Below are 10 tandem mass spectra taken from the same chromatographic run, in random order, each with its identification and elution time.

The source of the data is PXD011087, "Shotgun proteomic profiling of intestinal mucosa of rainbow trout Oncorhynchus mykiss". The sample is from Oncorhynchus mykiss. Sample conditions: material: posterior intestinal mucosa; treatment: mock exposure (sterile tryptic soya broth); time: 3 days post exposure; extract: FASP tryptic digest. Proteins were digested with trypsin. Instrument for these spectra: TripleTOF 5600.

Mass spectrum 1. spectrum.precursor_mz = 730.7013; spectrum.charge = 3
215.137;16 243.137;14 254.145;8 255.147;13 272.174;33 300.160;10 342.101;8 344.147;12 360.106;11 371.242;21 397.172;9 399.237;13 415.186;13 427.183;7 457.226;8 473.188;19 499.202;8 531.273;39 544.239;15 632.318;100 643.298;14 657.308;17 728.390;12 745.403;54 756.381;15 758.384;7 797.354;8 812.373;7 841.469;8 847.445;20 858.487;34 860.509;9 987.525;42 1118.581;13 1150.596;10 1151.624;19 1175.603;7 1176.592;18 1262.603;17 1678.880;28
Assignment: IEDDIAVTASGMELLTC[Carbamidomethyl]VPR [0.99]
Annotation:
215.137;16 [a2+] 243.137;14 [b2+] 254.145;8 [?] 255.147;13 [y2-NH3+] 272.174;33 [y2+] 300.160;10 [?] 342.101;8 [?] 344.147;12 [int DDI] 360.106;11 [int EDD] 371.242;21 [y3+] 397.172;9 [?] 399.237;13 [?] 415.186;13 [int DDIA] 427.183;7 [?] 457.226;8 [?] 473.188;19 [b4+] 499.202;8 [?] 531.273;39 [y4+] 544.239;15 [?] 632.318;100 [y5+] 643.298;14 [?] 657.308;17 [b6+] 728.390;12 [y6-NH3+] 745.403;54 [y6+] 756.381;15 [b7+] 758.384;7 [y14-H2O++] 797.354;8 [?] 812.373;7 [?] 841.469;8 [y7-NH3+] 847.445;20 [?] 858.487;34 [y7+] 860.509;9 [?] 987.525;42 [y8+] 1118.581;13 [y9+] 1150.596;10 [?] 1151.624;19 [?] 1175.603;7 [y10+] 1176.592;18 [?] 1262.603;17 [y11+] 1678.880;28 [?]
Retention time: 73.5 min

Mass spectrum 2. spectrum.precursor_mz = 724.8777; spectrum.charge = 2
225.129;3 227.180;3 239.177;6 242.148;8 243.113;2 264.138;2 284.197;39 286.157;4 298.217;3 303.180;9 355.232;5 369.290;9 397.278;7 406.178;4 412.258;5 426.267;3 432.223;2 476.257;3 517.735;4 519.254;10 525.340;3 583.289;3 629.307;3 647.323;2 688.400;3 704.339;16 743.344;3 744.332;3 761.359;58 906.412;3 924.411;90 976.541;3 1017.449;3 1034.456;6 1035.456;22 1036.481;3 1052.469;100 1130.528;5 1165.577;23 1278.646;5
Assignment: VALLQYGGQSEQR [0.99]
Annotation:
225.129;3 [?] 227.180;3 [?] 239.177;6 [?] 242.148;8 [?] 243.113;2 [?] 264.138;2 [?] 284.197;39 [b3+] 286.157;4 [?] 298.217;3 [?] 303.180;9 [y2+] 355.232;5 [?] 369.290;9 [a4+] 397.278;7 [b4+] 406.178;4 [?] 412.258;5 [?] 426.267;3 [?] 432.223;2 [y3+] 476.257;3 [?] 517.735;4 [y9-H2O++] 519.254;10 [y4+] 525.340;3 [b5+] 583.289;3 [y10++] 629.307;3 [y5-H2O+] 647.323;2 [y5+] 688.400;3 [b6+] 704.339;16 [y6+] 743.344;3 [y7-H2O+] 744.332;3 [y7-NH3+] 761.359;58 [y7+] 906.412;3 [y8-H2O+] 924.411;90 [y8+] 976.541;3 [?] 1017.449;3 [?] 1034.456;6 [y9-H2O+] 1035.456;22 [y9-NH3+] 1036.481;3 [?] 1052.469;100 [y9+] 1130.528;5 [?] 1165.577;23 [y10+] 1278.646;5 [y11+]
Retention time: 44.5 min

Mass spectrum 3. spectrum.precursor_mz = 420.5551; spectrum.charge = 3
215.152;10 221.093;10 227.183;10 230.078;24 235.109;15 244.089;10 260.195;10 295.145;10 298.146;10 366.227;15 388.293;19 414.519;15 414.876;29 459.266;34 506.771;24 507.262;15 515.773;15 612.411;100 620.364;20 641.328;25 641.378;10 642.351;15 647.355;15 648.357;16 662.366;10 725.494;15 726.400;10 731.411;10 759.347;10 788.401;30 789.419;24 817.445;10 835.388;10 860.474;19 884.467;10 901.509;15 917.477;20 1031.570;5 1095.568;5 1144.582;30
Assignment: DNLGEDLDKLK [0.98]
Annotation:
215.152;10 [?] 221.093;10 [?] 227.183;10 [?] 230.078;24 [b2+] 235.109;15 [?] 244.089;10 [?] 260.195;10 [y2+] 295.145;10 [?] 298.146;10 [?] 366.227;15 [?] 388.293;19 [y3+] 414.519;15 [?] 414.876;29 [precursor-NH3+++] 459.266;34 [?] 506.771;24 [?] 507.262;15 [?] 515.773;15 [?] 612.411;100 [?] 620.364;20 [?] 641.328;25 [?] 641.378;10 [?] 642.351;15 [?] 647.355;15 [?] 648.357;16 [?] 662.366;10 [?] 725.494;15 [?] 726.400;10 [?] 731.411;10 [?] 759.347;10 [?] 788.401;30 [?] 789.419;24 [?] 817.445;10 [?] 835.388;10 [?] 860.474;19 [y7+] 884.467;10 [?] 901.509;15 [?] 917.477;20 [?] 1031.570;5 [?] 1095.568;5 [?] 1144.582;30 [?]
Retention time: 49.7 min

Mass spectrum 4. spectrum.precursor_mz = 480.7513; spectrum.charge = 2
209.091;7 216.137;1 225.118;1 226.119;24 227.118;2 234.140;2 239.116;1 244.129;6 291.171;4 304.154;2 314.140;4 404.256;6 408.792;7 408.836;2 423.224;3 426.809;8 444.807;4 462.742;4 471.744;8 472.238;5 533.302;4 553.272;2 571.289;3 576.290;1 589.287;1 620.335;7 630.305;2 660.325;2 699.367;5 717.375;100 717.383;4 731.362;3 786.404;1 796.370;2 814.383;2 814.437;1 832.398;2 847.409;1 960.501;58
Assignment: DKPSELGSK [0.99]
Annotation:
209.091;7 [?] 216.137;1 [a2+] 225.118;1 [?] 226.119;24 [b2-H2O+] 227.118;2 [?] 234.140;2 [y2+] 239.116;1 [?] 244.129;6 [b2+] 291.171;4 [y3+] 304.154;2 [?] 314.140;4 [?] 404.256;6 [y4+] 408.792;7 [?] 408.836;2 [?] 423.224;3 [?] 426.809;8 [?] 444.807;4 [?] 462.742;4 [?] 471.744;8 [precursor-H2O++] 472.238;5 [precursor-NH3++] 533.302;4 [y5+] 553.272;2 [?] 571.289;3 [?] 576.290;1 [?] 589.287;1 [?] 620.335;7 [y6+] 630.305;2 [?] 660.325;2 [?] 699.367;5 [y7-H2O+] 717.375;100 [y7+] 717.383;4 [?] 731.362;3 [?] 786.404;1 [a8+] 796.370;2 [b8-H2O+] 814.383;2 [b8+] 814.437;1 [?] 832.398;2 [?] 847.409;1 [?] 960.501;58 [precursor+]
Retention time: 11.8 min

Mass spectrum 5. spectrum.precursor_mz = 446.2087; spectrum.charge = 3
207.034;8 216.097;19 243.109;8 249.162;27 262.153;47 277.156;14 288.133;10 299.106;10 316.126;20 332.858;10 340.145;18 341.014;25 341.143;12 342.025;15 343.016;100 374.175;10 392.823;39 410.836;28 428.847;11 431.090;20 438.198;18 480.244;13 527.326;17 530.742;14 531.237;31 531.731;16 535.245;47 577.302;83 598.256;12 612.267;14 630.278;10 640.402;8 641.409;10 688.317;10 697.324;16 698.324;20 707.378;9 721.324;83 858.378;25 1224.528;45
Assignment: IYAMHWGTDSR [0.99]
Annotation:
207.034;8 [?] 216.097;19 [?] 243.109;8 [?] 249.162;27 [a2+] 262.153;47 [y2+] 277.156;14 [b2+] 288.133;10 [?] 299.106;10 [?] 316.126;20 [?] 332.858;10 [?] 340.145;18 [int AMH] 341.014;25 [?] 341.143;12 [?] 342.025;15 [?] 343.016;100 [?] 374.175;10 [?] 392.823;39 [?] 410.836;28 [?] 428.847;11 [?] 431.090;20 [?] 438.198;18 [?] 480.244;13 [?] 527.326;17 [?] 530.742;14 [y9++] 531.237;31 [?] 531.731;16 [?] 535.245;47 [y5+] 577.302;83 [?] 598.256;12 [?] 612.267;14 [y10++] 630.278;10 [?] 640.402;8 [?] 641.409;10 [?] 688.317;10 [?] 697.324;16 [?] 698.324;20 [?] 707.378;9 [?] 721.324;83 [y6+] 858.378;25 [y7+] 1224.528;45 [?]
Retention time: 45.5 min

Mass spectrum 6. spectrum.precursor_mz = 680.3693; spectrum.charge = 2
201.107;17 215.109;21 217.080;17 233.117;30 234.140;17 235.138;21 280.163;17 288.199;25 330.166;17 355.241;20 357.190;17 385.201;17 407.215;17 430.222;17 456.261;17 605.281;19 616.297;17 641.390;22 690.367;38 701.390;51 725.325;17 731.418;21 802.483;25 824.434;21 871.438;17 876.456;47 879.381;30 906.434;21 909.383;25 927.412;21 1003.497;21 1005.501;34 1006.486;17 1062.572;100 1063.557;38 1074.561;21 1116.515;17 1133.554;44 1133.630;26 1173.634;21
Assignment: LIQEWSSIDIR [0.99]
Annotation:
201.107;17 [?] 215.109;21 [?] 217.080;17 [?] 233.117;30 [?] 234.140;17 [?] 235.138;21 [?] 280.163;17 [?] 288.199;25 [y2+] 330.166;17 [?] 355.241;20 [b3+] 357.190;17 [?] 385.201;17 [?] 407.215;17 [?] 430.222;17 [y7-NH3++] 456.261;17 [?] 605.281;19 [?] 616.297;17 [?] 641.390;22 [?] 690.367;38 [y6+] 701.390;51 [?] 725.325;17 [?] 731.418;21 [?] 802.483;25 [?] 824.434;21 [?] 871.438;17 [?] 876.456;47 [y7+] 879.381;30 [?] 906.434;21 [?] 909.383;25 [?] 927.412;21 [?] 1003.497;21 [?] 1005.501;34 [y8+] 1006.486;17 [?] 1062.572;100 [?] 1063.557;38 [?] 1074.561;21 [?] 1116.515;17 [y9-NH3+] 1133.554;44 [y9+] 1133.630;26 [?] 1173.634;21 [?]
Retention time: 61.8 min

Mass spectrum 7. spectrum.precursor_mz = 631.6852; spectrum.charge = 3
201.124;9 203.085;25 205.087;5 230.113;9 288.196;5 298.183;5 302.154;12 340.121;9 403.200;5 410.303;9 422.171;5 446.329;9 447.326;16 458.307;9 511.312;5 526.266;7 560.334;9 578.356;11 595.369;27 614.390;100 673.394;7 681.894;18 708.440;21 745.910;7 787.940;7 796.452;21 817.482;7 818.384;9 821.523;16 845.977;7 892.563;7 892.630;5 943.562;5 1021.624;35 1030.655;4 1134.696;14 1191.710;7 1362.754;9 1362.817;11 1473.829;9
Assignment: AMVTQGNGIEALIHAVLR [0.99]
Annotation:
201.124;9 [int VT] 203.085;25 [b2+] 205.087;5 [?] 230.113;9 [int TQ] 288.196;5 [?] 298.183;5 [y5++] 302.154;12 [b3+] 340.121;9 [?] 403.200;5 [b4+] 410.303;9 [?] 422.171;5 [?] 446.329;9 [?] 447.326;16 [?] 458.307;9 [y4+] 511.312;5 [y9++] 526.266;7 [?] 560.334;9 [?] 578.356;11 [?] 595.369;27 [y5+] 614.390;100 [?] 673.394;7 [y13-NH3++] 681.894;18 [y13++] 708.440;21 [y6+] 745.910;7 [?] 787.940;7 [y15-NH3++] 796.452;21 [y15++] 817.482;7 [?] 818.384;9 [?] 821.523;16 [y7+] 845.977;7 [y16++] 892.563;7 [y8+] 892.630;5 [?] 943.562;5 [?] 1021.624;35 [y9+] 1030.655;4 [?] 1134.696;14 [y10+] 1191.710;7 [y11+] 1362.754;9 [?] 1362.817;11 [?] 1473.829;9 [y14-NH3+]
Retention time: 75.5 min

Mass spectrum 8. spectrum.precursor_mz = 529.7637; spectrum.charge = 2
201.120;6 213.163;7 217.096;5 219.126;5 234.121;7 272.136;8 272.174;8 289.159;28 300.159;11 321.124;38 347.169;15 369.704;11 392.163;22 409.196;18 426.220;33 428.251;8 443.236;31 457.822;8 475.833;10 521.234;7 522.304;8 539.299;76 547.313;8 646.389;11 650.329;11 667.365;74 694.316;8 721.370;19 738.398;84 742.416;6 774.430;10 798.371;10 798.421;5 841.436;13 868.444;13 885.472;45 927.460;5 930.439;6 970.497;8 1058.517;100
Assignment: [Acetyl]-MFAQLHNR [0.99]
Annotation:
201.120;6 [?] 213.163;7 [?] 217.096;5 [?] 219.126;5 [?] 234.121;7 [?] 272.136;8 [y2-NH3+] 272.174;8 [?] 289.159;28 [y2+] 300.159;11 [?] 321.124;38 [b2+] 347.169;15 [int FAQ] 369.704;11 [y6++] 392.163;22 [b3+] 409.196;18 [y3-NH3+] 426.220;33 [y3+] 428.251;8 [?] 443.236;31 [y7++] 457.822;8 [?] 475.833;10 [?] 521.234;7 [?] 522.304;8 [?] 539.299;76 [y4+] 547.313;8 [?] 646.389;11 [?] 650.329;11 [y5-NH3+] 667.365;74 [y5+] 694.316;8 [?] 721.370;19 [y6-NH3+] 738.398;84 [y6+] 742.416;6 [?] 774.430;10 [?] 798.371;10 [?] 798.421;5 [?] 841.436;13 [?] 868.444;13 [y7-NH3+] 885.472;45 [y7+] 927.460;5 [?] 930.439;6 [?] 970.497;8 [?] 1058.517;100 [precursor+]
Retention time: 50.9 min

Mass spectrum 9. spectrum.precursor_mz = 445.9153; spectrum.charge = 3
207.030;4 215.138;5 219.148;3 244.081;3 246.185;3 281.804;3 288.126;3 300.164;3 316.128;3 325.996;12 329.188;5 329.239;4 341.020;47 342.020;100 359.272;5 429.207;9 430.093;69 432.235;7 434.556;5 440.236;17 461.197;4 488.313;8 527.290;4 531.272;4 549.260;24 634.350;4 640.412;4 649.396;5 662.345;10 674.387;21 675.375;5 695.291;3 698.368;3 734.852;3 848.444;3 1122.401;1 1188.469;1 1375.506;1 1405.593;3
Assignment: KYADALWEIVK [0.98]
Annotation:
207.030;4 [?] 215.138;5 [?] 219.148;3 [?] 244.081;3 [?] 246.185;3 [y2+] 281.804;3 [?] 288.126;3 [?] 300.164;3 [?] 316.128;3 [?] 325.996;12 [?] 329.188;5 [y5-NH3++] 329.239;4 [?] 341.020;47 [?] 342.020;100 [?] 359.272;5 [y3+] 429.207;9 [?] 430.093;69 [?] 432.235;7 [?] 434.556;5 [?] 440.236;17 [precursor-NH3+++] 461.197;4 [b4-NH3+] 488.313;8 [y4+] 527.290;4 [?] 531.272;4 [b5-H2O+] 549.260;24 [b5+] 634.350;4 [?] 640.412;4 [?] 649.396;5 [?] 662.345;10 [b6+] 674.387;21 [y5+] 675.375;5 [?] 695.291;3 [?] 698.368;3 [?] 734.852;3 [?] 848.444;3 [b7+] 1122.401;1 [?] 1188.469;1 [?] 1375.506;1 [?] 1405.593;3 [?]
Retention time: 64.2 min

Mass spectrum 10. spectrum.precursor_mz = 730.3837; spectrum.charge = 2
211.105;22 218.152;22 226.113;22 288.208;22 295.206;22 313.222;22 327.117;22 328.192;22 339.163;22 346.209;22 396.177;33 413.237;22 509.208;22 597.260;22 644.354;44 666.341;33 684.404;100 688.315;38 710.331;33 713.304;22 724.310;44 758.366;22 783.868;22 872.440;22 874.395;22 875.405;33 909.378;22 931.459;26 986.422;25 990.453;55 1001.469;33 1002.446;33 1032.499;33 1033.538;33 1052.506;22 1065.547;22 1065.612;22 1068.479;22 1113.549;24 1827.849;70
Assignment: KALDTC[Carbamidomethyl]SPQLQAK [0.99]
Annotation:
211.105;22 [?] 218.152;22 [y2+] 226.113;22 [?] 288.208;22 [?] 295.206;22 [?] 313.222;22 [b3+] 327.117;22 [?] 328.192;22 [?] 339.163;22 [?] 346.209;22 [y3+] 396.177;33 [?] 413.237;22 [?] 509.208;22 [?] 597.260;22 [?] 644.354;44 [?] 666.341;33 [y12++] 684.404;100 [y6+] 688.315;38 [?] 710.331;33 [?] 713.304;22 [?] 724.310;44 [?] 758.366;22 [?] 783.868;22 [?] 872.440;22 [?] 874.395;22 [?] 875.405;33 [?] 909.378;22 [?] 931.459;26 [y8+] 986.422;25 [?] 990.453;55 [?] 1001.469;33 [b9+] 1002.446;33 [?] 1032.499;33 [y9+] 1033.538;33 [?] 1052.506;22 [?] 1065.547;22 [?] 1065.612;22 [?] 1068.479;22 [?] 1113.549;24 [?] 1827.849;70 [?]
Retention time: 27.6 min